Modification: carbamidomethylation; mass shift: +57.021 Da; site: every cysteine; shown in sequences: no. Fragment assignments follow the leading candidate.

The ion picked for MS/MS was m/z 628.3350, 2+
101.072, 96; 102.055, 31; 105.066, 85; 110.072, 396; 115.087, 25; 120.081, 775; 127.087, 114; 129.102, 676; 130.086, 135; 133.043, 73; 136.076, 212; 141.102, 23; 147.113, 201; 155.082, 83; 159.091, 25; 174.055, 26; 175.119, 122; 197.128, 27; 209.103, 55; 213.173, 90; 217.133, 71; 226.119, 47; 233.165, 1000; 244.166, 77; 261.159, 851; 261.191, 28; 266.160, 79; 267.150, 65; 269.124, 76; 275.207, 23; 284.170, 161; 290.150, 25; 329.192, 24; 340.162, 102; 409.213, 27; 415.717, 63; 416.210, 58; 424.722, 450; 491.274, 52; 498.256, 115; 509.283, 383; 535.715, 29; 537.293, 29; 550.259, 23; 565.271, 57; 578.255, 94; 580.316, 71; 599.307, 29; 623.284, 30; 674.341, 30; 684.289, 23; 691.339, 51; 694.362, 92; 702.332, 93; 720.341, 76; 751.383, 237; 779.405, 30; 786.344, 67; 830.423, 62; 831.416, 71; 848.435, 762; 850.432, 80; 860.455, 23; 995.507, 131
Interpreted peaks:
101.072: immonium Q
110.072: immonium H
120.081: immonium F
127.087: PG-CO internal
129.102: y1-H2O
130.086: y1-NH3
147.113: y1
155.082: PG internal
226.119: PQ internal
233.165: a2
261.159: b2
266.160: y2-H2O
269.124: PGN internal
284.170: y2
340.162: PGNA internal
416.210: y8-NH3²⁺
424.722: y8²⁺
491.274: y4-H2O
498.256: y9²⁺
509.283: y4
565.271: PGNAPQ internal
580.316: y5
694.362: y6
751.383: y7
831.416: y8-NH3
848.435: y8
995.507: y9
Best candidate: IFFPGNAPQHK
Probability: 0.99
Formula: C60H86N16O14; Calculated mass: 1254.6509 Da; Error: +3.6 ppm; Intensity explained: 79%; Bond coverage: 8 of 10; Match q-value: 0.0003; Source protein: Microtubule-associated protein futsch (DPMN_103399, A0A9D4H9P8); Protein positions: 413-423; Protein's organism: Dreissena polymorpha; Measured neutral mass: 1254.655 Da; Order taken from the database: I1-F2, P8-Q9

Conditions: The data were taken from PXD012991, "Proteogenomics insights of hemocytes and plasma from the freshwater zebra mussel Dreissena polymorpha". Derived from Dreissena polymorpha. The proteins were cleaved with trypsin. The mass spectrometer was Q Exactive.